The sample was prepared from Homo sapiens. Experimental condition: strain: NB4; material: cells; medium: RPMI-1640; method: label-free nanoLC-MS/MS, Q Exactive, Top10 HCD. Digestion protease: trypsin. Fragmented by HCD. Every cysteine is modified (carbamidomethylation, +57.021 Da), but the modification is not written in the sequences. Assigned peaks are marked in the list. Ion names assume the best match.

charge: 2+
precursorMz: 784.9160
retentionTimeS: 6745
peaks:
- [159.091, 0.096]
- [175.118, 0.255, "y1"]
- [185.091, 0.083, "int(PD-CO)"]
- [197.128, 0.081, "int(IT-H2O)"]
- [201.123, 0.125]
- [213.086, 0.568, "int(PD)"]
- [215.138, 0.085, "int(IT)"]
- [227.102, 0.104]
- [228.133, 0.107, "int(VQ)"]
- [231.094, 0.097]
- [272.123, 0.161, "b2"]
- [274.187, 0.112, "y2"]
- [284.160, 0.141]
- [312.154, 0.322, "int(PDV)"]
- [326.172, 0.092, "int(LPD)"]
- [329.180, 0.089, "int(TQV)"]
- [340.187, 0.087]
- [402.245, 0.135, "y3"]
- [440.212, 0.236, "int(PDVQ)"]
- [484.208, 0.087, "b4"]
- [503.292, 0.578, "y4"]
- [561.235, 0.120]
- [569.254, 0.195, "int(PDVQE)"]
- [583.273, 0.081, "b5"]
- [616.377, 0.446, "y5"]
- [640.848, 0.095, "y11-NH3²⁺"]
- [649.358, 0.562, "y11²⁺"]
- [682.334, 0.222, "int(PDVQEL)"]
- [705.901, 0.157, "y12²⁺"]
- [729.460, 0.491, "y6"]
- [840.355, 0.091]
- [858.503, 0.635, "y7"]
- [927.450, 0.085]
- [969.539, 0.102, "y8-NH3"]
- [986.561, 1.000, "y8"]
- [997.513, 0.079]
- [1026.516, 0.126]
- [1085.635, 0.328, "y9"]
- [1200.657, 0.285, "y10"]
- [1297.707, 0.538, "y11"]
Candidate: (carb)-DLPDVQELITQVR (99%)
Modified residues: carbamylation on the N-terminus | Precursor error: -2.0 ppm | Intensity explained: 88% | Source protein: Signal recognition particle subunit SRP68 (SRP68, Q9UHB9) | Residues: 509-521 | Neutral mass: 1567.817 Da | Order taken from the database: none